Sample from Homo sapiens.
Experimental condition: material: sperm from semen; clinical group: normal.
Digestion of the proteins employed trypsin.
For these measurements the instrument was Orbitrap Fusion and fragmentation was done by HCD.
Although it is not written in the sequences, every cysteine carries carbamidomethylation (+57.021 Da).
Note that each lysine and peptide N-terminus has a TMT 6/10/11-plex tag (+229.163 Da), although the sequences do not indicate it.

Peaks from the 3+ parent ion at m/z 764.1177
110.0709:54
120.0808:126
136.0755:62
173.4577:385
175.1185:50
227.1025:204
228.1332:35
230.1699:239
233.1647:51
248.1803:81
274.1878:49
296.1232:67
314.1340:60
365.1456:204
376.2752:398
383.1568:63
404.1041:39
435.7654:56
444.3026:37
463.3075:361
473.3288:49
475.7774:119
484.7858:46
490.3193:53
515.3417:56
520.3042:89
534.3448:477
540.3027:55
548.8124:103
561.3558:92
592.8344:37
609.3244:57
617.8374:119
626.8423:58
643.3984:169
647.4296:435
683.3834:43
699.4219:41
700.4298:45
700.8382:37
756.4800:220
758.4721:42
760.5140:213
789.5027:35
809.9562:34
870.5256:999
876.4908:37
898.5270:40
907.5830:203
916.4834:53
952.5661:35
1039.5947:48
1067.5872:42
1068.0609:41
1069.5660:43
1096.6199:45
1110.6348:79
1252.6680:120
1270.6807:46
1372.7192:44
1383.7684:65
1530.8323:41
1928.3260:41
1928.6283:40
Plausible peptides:
1) TLAQLNPESSLFIIASK - 99%
Mods: only the fixed ones; Formula: C99[13C]8H178N22[15N]2O30; Precursor error: -1.6 ppm; Intensity explained: 62%; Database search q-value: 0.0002; Taxon: Homo sapiens
Assignments: 120.08 Imm-F; 227.10 internal PE; 228.13 internal LN; 230.17 cleaved tag; 296.12 internal PES-H2O; 314.13 internal PES; 376.28 y1+; 444.30 b2+; 463.31 y2+; 515.34 b3+; 534.34 y3+; 643.40 b4+; 647.43 y4+; 756.48 b5+; 760.51 y5+; 870.53 b6+; 907.58 y6+; 1096.62 b8+; 1252.67 b10-H2O+; 1270.68 b10+; 1383.77 b11+; 1530.83 b12+